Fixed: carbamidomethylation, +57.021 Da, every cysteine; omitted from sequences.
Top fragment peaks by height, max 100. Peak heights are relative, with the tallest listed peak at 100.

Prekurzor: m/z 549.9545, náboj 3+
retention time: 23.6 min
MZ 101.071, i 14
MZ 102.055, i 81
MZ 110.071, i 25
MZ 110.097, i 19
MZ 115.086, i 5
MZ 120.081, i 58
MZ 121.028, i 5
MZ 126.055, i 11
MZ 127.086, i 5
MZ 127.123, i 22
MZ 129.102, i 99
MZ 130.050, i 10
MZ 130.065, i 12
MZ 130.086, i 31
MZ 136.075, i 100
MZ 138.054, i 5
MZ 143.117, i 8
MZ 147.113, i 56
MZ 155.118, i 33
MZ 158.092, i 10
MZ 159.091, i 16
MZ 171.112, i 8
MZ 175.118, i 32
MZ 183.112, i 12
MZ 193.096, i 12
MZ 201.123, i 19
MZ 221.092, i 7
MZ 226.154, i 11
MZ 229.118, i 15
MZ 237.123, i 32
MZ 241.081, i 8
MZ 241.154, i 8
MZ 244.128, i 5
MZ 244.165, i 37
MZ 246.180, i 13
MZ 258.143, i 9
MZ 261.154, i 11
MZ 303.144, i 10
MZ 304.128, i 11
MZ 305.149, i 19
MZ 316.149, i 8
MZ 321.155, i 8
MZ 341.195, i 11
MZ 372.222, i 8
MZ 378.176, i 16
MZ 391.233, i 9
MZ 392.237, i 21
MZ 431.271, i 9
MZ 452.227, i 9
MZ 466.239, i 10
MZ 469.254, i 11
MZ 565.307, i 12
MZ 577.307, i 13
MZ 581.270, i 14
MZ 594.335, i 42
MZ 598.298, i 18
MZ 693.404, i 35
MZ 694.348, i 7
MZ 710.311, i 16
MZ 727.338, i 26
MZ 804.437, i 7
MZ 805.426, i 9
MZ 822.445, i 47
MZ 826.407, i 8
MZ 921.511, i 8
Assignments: y(1) = 147.113; y(3) = 431.271; y(4) = 594.335; y(5) = 693.404; y(6) = 822.445; y(7) = 921.511; b(1) = 155.118; b(2) = 341.195; b(3) = 469.254; b(4) = 598.298; b(5) = 727.338; b(6) = 826.407; y(1)-18 = 129.102; y(1)-17 = 130.086; y(2)-17 = 258.143; y(4)-17 = 577.307; y(6)-18 = 804.437; y(6)-17 = 805.426; b(3)-17 = 452.227; b(4)-17 = 581.270; b(5)-17 = 710.311; a(1) = 127.123; int(EV-28) = 201.123; int(EV) = 229.118; Imm-Q = 101.071; Imm-E = 102.055; Imm-Y = 136.075; Imm-W = 159.091
Assignment: [+26.0157]-KWQEEVEVYRQK
Confidence: 90%
Alternative assignments: nothing close
Modifications: an acetaldehyde adduct on the N-terminus; Monoisotopic mass: 1646.8417 Da; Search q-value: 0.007; Source protein: Apolipoprotein A-I (APOA1, A0A9L0RR06); Position in protein: 130-141; Protein's organism: Equus caballus; Order not shown by the fragments: R10-Q11

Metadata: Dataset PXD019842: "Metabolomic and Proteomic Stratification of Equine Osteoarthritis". The sample was sourced from Equus caballus. The protein sample was treated with trypsin for digestion. What were the spectra measured on? Q Exactive.